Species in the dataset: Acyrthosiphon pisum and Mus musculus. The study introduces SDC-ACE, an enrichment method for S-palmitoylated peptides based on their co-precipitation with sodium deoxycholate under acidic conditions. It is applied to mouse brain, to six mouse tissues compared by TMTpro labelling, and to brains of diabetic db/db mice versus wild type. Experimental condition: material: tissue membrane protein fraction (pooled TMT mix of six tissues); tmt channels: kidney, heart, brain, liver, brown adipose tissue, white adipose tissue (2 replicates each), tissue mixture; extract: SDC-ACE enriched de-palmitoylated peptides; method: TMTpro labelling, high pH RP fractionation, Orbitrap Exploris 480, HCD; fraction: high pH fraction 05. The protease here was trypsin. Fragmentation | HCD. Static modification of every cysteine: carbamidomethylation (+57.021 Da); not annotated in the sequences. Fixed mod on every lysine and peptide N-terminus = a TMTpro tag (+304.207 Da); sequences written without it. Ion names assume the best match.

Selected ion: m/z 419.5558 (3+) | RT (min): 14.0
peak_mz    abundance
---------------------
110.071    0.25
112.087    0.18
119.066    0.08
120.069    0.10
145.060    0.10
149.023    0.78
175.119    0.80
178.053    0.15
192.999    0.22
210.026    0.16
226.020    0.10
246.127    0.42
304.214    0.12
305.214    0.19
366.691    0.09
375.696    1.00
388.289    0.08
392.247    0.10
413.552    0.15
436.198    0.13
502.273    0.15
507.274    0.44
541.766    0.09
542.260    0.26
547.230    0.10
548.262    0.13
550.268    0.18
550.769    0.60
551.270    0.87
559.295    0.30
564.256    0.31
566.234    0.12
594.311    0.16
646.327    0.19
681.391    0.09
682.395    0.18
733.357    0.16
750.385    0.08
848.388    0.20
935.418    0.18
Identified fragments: 175.12 y(1) +R, 750.39 y(7), 375.70 y(7)++, 392.25 b(1) +S, 507.27 b(2) +D, 594.31 b(3) +S, 502.27 y(4)-NH3, 559.30 y(5)-NH3, 646.33 y(6)-NH3, 733.36 y(7)-NH3, 366.69 y(7)-H2O++, 848.39 y(8)-NH3, 413.55 parent-H2O+++, 112.09 imm(R-NH3), 305.21 intact tag
Best candidate: SDSSGSTRR
Estimated probability: 98%
Formula: C42[13C]7H86N16[15N]2O20
Theoretical neutral mass: 1255.6441 Da
Precursor error: +1.1 ppm
Precursor neutral mass: 1255.646 Da